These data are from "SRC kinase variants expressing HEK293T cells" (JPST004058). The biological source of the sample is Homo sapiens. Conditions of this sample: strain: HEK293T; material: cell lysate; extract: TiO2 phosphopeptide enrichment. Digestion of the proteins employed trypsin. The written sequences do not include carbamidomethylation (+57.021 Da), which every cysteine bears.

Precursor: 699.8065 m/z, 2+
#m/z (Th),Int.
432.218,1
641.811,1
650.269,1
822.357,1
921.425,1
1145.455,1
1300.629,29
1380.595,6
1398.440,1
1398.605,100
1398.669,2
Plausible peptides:
1. RPGS[Phospho]VSSTDQER (90%)
Modified residues: phosphorylation on S4
Formula: C51H88N19O25P
Calculated monoisotopic mass: 1397.5936 Da
Mass error: +3.4 ppm
Taxon: Homo sapiens
Labelled peaks:
* 432.218 = y3
* 822.357 = y7
* 921.425 = y8
* 1145.455 = y10
* 1398.605 = prec